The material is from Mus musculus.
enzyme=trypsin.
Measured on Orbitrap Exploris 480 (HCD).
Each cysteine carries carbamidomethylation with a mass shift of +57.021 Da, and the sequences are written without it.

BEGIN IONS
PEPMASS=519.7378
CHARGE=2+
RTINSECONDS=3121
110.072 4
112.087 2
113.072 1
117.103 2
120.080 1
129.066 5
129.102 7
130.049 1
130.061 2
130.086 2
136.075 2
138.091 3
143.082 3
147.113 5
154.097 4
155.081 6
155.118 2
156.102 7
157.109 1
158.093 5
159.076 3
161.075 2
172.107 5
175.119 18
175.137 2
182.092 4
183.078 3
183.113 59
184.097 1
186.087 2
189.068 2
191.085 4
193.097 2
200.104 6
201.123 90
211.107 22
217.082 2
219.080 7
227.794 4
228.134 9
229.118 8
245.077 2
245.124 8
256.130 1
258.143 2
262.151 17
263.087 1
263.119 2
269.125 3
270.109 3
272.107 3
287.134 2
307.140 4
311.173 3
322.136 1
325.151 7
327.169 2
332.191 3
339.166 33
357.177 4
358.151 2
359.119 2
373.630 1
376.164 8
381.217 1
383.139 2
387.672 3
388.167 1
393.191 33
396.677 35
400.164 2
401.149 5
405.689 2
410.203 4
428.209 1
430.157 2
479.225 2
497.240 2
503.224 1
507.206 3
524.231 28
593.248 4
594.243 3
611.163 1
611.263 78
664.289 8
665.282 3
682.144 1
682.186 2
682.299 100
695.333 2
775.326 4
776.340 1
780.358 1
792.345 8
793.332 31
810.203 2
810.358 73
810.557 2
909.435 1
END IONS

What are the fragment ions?
m/z 175.119: y1
m/z 262.151: y2
m/z 393.191: y3
m/z 524.231: y4
m/z 611.263: y5
m/z 682.299: y6
m/z 810.358: y7
m/z 909.435: y8
m/z 229.118: b2
m/z 357.177: b3
m/z 428.209: b4
m/z 157.109: y1-H2O
m/z 158.093: y1-NH3
m/z 245.124: y2-NH3
m/z 376.164: y3-NH3
m/z 507.206: y4-NH3
m/z 593.248: y5-H2O
m/z 594.243: y5-NH3
m/z 664.289: y6-H2O
m/z 792.345: y7-H2O
m/z 793.332: y7-NH3
m/z 396.677: y7-H2O^2
m/z 211.107: b2-H2O
m/z 339.166: b3-H2O
m/z 410.203: b4-H2O
m/z 201.123: a2
m/z 159.076: int(AS)
m/z 172.107: int(QA-CO)
m/z 191.085: int(SM-CO)
m/z 200.104: int(QA)
m/z 219.080: int(SM)
m/z 228.134: int(VQ)
m/z 263.087: int(MM)
m/z 269.125: int(QAS-H2O)
m/z 287.134: int(QAS)
m/z 112.087: R-NH3 immonium

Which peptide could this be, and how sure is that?
EVQASMMSR, probability 99%